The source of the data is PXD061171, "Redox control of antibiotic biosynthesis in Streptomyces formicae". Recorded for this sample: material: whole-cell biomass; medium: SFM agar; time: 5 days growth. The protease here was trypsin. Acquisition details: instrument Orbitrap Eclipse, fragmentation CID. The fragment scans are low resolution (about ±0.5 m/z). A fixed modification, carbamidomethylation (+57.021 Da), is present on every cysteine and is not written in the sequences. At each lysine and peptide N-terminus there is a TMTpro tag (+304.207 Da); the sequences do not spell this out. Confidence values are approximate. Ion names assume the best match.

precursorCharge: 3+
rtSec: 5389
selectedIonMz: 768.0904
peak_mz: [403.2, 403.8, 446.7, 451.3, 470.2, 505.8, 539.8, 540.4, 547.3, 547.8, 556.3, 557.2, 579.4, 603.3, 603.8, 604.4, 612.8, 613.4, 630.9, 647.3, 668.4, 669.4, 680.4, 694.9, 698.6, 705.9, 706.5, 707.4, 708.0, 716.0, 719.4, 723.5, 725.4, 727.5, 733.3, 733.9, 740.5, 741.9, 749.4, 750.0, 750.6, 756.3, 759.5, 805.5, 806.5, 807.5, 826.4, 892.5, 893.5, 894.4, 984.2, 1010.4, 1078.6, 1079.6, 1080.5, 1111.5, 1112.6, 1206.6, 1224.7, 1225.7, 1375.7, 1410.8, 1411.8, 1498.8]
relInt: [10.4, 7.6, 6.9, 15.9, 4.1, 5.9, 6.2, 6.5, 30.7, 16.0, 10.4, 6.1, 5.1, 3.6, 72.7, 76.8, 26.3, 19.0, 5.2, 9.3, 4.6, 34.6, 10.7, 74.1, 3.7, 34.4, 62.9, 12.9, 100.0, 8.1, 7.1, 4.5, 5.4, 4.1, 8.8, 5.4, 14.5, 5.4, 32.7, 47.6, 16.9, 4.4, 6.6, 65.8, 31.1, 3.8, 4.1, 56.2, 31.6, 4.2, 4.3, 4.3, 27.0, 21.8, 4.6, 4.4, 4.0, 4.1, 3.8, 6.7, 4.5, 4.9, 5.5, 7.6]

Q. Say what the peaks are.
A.
- 403.2: y4++
- 446.7: y5++
- 451.3: y1
- 505.8: b7++
- 539.8: y6++
- 547.3: b8-H2O++
- 556.3: b8++
- 579.4: y2
- 603.8: b9-H2O++
- 612.8: b9++
- 647.3: y8++
- 669.4: a4
- 680.4: b4-NH3
- 705.9: b10++
- 740.5: b11-H2O++
- 749.4: b11++
- 805.5: y4
- 806.5: y4 iso1
- 826.4: b5
- 892.5: y5
- 893.5: y5 iso1
- 1010.4: b7
- 1078.6: y6
- 1079.6: y6 iso1
- 1111.5: b8
- 1206.6: b9-H2O
- 1224.7: b9
- 1410.8: b10

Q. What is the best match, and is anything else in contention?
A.
- YASAELATLWSPEQK, high, 99%

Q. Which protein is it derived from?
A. Adenylosuccinate lyase (KY5_0401, A0A291Q115), residues 20 to 34.

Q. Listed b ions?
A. b5, b7, b8, b9, b10 and b11.

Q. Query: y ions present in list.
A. y1, y2, y4, y5, y6 and y8.